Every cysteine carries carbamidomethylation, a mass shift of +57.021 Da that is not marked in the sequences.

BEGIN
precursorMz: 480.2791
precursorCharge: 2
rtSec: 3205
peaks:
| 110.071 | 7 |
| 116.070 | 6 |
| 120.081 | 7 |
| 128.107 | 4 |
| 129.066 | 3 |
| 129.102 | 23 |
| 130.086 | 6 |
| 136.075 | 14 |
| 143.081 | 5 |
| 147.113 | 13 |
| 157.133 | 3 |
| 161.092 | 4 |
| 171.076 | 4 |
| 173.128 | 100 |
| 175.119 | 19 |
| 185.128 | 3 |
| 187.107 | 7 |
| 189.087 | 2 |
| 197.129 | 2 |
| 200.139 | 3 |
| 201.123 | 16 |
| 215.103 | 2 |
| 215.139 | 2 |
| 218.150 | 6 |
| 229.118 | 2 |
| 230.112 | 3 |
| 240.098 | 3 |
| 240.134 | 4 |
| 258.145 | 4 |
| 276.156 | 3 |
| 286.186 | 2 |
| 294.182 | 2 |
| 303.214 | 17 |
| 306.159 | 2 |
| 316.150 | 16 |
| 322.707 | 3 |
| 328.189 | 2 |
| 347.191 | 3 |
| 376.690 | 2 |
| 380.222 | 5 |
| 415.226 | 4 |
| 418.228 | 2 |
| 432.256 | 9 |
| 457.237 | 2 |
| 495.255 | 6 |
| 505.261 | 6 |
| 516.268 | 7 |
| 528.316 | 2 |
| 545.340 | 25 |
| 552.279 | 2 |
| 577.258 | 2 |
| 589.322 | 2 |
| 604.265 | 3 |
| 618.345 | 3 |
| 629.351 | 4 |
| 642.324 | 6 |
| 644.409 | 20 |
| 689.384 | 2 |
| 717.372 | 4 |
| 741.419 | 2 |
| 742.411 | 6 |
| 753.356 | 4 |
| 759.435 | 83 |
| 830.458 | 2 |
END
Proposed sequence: SIDVIEKR
Confidence in the match: confident, 99%
Elemental formula: C41H74N12O14
Monoisotopic mass: 958.5447 Da
Cleavages seen: 6 of 7
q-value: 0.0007
From protein: Nuclear autoantigenic sperm protein (Nasp, Q99MD9)
Position in protein: 596-603
Species: Mus musculus
Observed mass: 958.544 Da
Residues whose order the peaks leave open: S1-I2
Fragment matches: 173.128 -> a2, 759.435 -> y6, 545.340 -> y4, 644.409 -> y5, 175.119 -> y1, 303.214 -> y2, 316.150 -> b3, 201.123 -> b2, 432.256 -> y3, 187.107 -> internal-DV-CO, 742.411 -> y6-NH3, 380.222 -> y6++, 258.145 -> internal-EK, 240.134 -> internal-EK-H2O, 322.707 -> y5++, 286.186 -> y2-NH3, 215.103 -> internal-DV, 229.118 -> internal-ID, 741.419 -> y6-H2O, 328.189 -> internal-IDV, 528.316 -> y4-NH3

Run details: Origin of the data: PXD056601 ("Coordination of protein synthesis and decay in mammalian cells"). Sample source (organism): Mus musculus. Enzymatic digestion was performed using trypsin. Mass spectrometer: Orbitrap Exploris 480. Fragmentation method: HCD.